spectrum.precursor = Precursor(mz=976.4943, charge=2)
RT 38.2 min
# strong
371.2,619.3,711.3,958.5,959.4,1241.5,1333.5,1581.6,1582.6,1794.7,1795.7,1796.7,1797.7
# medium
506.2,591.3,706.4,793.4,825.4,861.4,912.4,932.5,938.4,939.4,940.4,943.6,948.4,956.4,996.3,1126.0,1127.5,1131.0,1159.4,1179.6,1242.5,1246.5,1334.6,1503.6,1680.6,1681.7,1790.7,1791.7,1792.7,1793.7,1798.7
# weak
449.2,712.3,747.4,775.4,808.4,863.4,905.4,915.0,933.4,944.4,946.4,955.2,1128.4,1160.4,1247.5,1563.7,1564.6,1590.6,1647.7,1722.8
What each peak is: 371.2 [y3 +VPR], 711.3 [y6 +PQD], 825.4 [y7 +N], 939.4 [y8 +N], 996.3 [y9 +G], 1159.4 [y10 +Y], 1246.5 [y11 +S], 1333.5 [y12 +S], 1503.6 [y14 +GI], 1590.6 [y15 +S], 449.2 [b2 +[TMTpro]-GS], 506.2 [b3 +G], 619.3 [b4 +I], 706.4 [b5 +S], 793.4 [b6 +S], 956.4 [b7 +Y], 1127.5 [b9 +GN], 1241.5 [b10 +N], 1581.6 [b13 +PQD], 1680.6 [b14 +V], 808.4 [y7-NH3], 775.4 [b6-H2O], 938.4 [b7-H2O], 1563.7 [b13-H2O], 1564.6 [b13-NH3], 591.3 [a4], 712.3 [y6 13C], 940.4 [y8 13C], 1128.4 [b9 13C], 1160.4 [y10 13C], 1242.5 [b10 13C], 1247.5 [y11 13C], 1334.6 [y12 13C], 1582.6 [b13 13C], 1681.7 [b14 13C]
ID: [TMTpro]-GSGISSYGNNPQDVPR
ID confidence: 99%
Precursor mass error: +1.0 ppm
Bond coverage: 12 of 15
Protein match: Ectonucleoside triphosphate diphosphohydrolase 3 (ENTPD3, O75355)
Precursor neutral mass: 1950.974 Da
Residues the ladder does not order: P11-D13, P15-R16

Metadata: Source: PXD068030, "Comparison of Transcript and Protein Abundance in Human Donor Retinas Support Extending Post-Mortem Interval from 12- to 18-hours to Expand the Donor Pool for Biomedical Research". Sample species: Homo sapiens. Sample details: material: retina (macular punch inferior to fovea); mixed in multiplex: post-mortem interval 12 h and 18 h, 7 donors; fraction: high pH fraction 20% acetonitrile. Proteolysis was carried out with trypsin. Recorded with CID fragmentation (instrument: Orbitrap Eclipse). The fragment scans are low resolution (about ±0.5 m/z).